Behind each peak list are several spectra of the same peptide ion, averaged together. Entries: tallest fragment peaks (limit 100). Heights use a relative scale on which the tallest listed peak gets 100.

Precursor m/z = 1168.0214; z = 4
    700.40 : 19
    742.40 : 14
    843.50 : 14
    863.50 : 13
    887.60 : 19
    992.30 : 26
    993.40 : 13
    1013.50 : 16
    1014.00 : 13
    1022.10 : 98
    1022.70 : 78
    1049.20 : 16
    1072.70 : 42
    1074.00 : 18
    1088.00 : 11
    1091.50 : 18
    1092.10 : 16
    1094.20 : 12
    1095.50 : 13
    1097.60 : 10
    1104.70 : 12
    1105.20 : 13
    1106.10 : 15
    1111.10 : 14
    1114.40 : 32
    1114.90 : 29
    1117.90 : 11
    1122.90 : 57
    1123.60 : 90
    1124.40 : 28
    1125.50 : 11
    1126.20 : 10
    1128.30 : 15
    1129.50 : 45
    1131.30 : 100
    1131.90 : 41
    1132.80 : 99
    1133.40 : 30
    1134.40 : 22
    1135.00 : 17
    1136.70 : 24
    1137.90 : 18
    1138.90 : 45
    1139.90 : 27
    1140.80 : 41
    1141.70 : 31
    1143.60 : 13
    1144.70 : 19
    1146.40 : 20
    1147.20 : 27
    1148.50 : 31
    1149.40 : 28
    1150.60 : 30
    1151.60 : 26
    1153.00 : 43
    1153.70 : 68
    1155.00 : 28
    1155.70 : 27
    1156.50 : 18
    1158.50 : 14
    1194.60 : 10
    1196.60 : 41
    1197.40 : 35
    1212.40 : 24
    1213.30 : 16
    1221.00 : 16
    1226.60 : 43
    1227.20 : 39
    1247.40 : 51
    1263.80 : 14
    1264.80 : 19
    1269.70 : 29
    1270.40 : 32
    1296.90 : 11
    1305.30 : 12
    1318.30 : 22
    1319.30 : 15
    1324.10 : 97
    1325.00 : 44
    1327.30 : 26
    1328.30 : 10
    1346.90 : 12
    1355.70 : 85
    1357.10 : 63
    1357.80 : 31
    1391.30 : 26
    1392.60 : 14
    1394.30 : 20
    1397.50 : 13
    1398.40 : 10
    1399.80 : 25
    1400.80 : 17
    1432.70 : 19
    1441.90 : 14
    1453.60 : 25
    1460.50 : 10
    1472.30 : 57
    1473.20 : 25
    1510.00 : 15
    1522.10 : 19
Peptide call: AALGC(+57.02)QVYEGYGQTEC(+57.02)TAGC(+57.02)TFTTPGDWTSGHVGAPLPC(+57.02)NHIK
Chance of being right: 99%
Other possibilities: none found
Modifications: carbamidomethylation on C5, carbamidomethylation on C16, carbamidomethylation on C20 and carbamidomethylation on C39 | Calculated mass: 4668.0567 Da | Backbone bonds with an ion: 15 of 42 | Protein's organism: Rattus norvegicus | Stretches of unproven order: A1-L3, G4-Q6, Y8-E9, G10-Y11, G12-Q13, T14-C16, T17-A18, P25-S30, G31-K43
Fragment ions:
* 700.40 = b7 or y13^2
* 863.50 = b8 or y7-H2O
* 1022.10 = y19^2
* 1072.70 = y20^2
* 1122.90 = y21^2
* 1196.60 = y22^2
* 1212.40 = b11
* 1213.30 = b11 iso1
* 1226.60 = y34^3
* 1247.40 = y23^2
* 1269.70 = b12 or y35^3
* 1324.10 = y36^3
* 1327.30 = y24^2
* 1355.70 = y25^2
* 1357.10 = y37^3
* 1391.30 = y26^2 or b26^2
* 1397.50 = b13
* 1398.40 = b13 iso1
* 1399.80 = y13
* 1400.80 = y13 iso1
* 1441.90 = y27^2
* 1472.30 = y40^3

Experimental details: The sample was taken from Rattus norvegicus. Fragmented using CID. Fragment masses are of low resolution, good to about 0.5 m/z.